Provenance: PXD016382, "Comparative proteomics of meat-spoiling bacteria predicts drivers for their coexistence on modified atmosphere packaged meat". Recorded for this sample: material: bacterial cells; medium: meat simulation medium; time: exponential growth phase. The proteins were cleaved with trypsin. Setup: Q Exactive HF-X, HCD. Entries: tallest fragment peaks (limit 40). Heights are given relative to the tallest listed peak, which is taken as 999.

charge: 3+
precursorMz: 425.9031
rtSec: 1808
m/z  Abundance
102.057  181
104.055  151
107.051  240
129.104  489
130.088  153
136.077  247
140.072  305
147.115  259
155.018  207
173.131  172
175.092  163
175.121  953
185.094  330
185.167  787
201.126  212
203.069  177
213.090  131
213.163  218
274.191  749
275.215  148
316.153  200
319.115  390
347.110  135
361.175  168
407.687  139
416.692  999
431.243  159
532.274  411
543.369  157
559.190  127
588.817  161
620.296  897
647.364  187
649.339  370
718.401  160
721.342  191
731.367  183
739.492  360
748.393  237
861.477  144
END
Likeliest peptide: VLSDLQTDEKK
Probability correct: 0.99
Elemental formula: C54H94N14O21
Error: +12.3 ppm
Share of listed intensity explained: 30%
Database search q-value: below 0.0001
From protein: P-type Ca(2+) transporter (KII88_09400, A0AB35G163)
Position in protein: 14-24
Measured neutral mass: 1274.687 Da
Peaks accounted for:
m/z 147.115: y1
m/z 748.393: y6
m/z 861.477: y7
m/z 431.243: y7²⁺
m/z 532.274: y9²⁺
m/z 588.817: y10²⁺
m/z 213.163: b2
m/z 129.104: y1-H2O
m/z 130.088: y1-NH3
m/z 731.367: y6-NH3
m/z 185.167: a2
m/z 316.153: int LSD
m/z 102.057: immonium E